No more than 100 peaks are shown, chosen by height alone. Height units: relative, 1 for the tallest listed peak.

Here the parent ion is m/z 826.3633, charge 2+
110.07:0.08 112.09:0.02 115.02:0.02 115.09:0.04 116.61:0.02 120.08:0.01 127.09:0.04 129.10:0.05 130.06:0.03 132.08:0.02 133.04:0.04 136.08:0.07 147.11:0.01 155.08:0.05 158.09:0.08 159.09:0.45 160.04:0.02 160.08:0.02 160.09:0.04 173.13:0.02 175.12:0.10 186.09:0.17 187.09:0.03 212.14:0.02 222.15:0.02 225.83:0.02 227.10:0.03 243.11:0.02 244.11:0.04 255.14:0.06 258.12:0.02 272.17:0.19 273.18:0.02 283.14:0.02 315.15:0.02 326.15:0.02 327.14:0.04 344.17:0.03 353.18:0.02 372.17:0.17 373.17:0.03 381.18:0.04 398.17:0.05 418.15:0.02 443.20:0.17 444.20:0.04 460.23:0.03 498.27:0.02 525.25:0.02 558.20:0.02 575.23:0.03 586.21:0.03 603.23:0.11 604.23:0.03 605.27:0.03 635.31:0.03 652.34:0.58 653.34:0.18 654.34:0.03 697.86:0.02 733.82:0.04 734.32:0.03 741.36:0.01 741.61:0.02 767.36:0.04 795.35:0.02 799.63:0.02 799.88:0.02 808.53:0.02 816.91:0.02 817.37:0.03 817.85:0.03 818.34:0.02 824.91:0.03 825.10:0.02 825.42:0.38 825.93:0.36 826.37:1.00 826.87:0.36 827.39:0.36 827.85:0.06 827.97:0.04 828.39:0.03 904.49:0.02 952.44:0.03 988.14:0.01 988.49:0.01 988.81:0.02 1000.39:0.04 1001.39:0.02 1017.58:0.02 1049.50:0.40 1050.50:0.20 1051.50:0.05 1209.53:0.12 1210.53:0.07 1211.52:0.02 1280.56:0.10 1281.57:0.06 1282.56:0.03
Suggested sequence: [Carbamidomethyl]-AGWAC[Carbamidomethyl]PGQDPGPEPR
Estimated confidence: 85%
Mods: carbamidomethylation on the N-terminus and carbamidomethylation on C5
Molecular formula: C70H102N22O23S
Theoretical neutral mass: 1650.7209 Da
Precursor error: -5.4 ppm
Intensity explained: 53%
Backbone bonds with an ion: 9 of 14
Source protein: Actin-related protein 5 (ACTR5, Q9H9F9)
Organism: Homo sapiens
Residues the ladder does not order: A1-G2, G7-Q8, P10-E13
Peak labels:
mz,ion
175.12,y1
272.17,y2
652.34,y6
767.36,y7
952.44,y9
1049.50,y10
525.25,y10^2
1209.53,y11
605.27,y11^2
1280.56,y12
733.82,y13^2
186.09,b2
372.17,b3
443.20,b4
603.23,b5
1000.39,b9
255.14,y2-17
635.31,y6-17
158.09,a2
344.17,a3
575.23,a5
817.85,p-17^2
127.09,internal PG-28
155.08,internal PG
227.10,internal PE
244.11,internal GW
258.12,internal WA
283.14,internal PGQ
315.15,internal GWA
398.17,internal PGQD
418.15,internal WAC[Carbamidomethyl]
112.09,immonium R-17
133.04,immonium C(cam)
159.09,immonium W
160.09,immonium W 13C
187.09,b2 13C
273.18,y2 13C
373.17,b3 13C
444.20,b4 13C
604.23,b5 13C
653.34,y6 13C
654.34,y6 13C2
734.32,y13^2 13C
1001.39,b9 13C
1050.50,y10 13C
1051.50,y10 13C2
1210.53,y11 13C
1281.57,y12 13C
1282.56,y12 13C2

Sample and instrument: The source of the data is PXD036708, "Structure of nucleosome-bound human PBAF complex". The origin of the sample is Homo sapiens. Recorded for this sample: strain: Expi293F; material: purified recombinant PBAF complex bound to acetylated nucleosome; treatment: DSS cross-linking with ADP-BeF3. Proteins were cut into peptides with trypsin. Recorded with HCD fragmentation (instrument: Q Exactive).